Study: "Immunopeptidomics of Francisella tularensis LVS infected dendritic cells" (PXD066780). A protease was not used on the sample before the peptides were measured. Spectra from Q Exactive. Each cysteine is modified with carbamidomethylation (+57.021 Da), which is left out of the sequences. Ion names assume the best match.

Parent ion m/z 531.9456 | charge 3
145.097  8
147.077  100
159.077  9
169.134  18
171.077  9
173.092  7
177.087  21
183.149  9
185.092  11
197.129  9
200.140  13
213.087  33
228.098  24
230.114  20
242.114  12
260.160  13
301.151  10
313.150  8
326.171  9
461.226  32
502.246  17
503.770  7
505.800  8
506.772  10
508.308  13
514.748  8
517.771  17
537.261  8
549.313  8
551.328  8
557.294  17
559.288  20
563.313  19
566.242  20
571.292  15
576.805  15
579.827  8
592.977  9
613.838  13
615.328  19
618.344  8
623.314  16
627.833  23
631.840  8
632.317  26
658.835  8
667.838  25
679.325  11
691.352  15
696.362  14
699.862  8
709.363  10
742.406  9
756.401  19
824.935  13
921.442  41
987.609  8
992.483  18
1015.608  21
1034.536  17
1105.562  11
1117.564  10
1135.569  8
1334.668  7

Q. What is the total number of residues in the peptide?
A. Residue count: 14.

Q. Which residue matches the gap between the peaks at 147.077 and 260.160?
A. Taking the difference yields 113.083, in agreement with leucine or isoleucine (L/I), residue mass 113.084.

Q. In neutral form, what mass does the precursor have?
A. Multiplying (m/z − 1.00728) by 3 gives a neutral mass of 1592.815 Da.

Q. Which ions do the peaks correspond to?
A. y1 +Q = 147.077 | y2 +L = 260.160 | b6 = 709.363 | b8 +PD = 921.442 | b8 2+ = 461.226 | b9 +I = 1034.536 | b9 2+ = 517.771 | b10 +T = 1135.569 | b11 2+ +Q = 632.317 | b12 +A = 1334.668 | b12 2+ = 667.838 | b6-H2O = 691.352 | b10-H2O = 1117.564 | b10-H2O 2+ = 559.288 | b11-H2O 2+ = 623.314 | b12-H2O 2+ = 658.835 | internal TQA = 301.151 | internal PDI = 326.171

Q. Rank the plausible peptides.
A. KRSYSSPDITQALQ - 0.99

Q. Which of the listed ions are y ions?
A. y1 and y2.

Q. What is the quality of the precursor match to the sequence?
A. The calculated m/z is 531.9459, so the error is -0.5 ppm.

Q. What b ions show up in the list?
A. b6, b8, b9, b10, b11 and b12.

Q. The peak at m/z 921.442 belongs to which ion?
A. Peak at m/z 921.442, assigned b8: the first 8 residues (KRSYSSPD), charge 1+.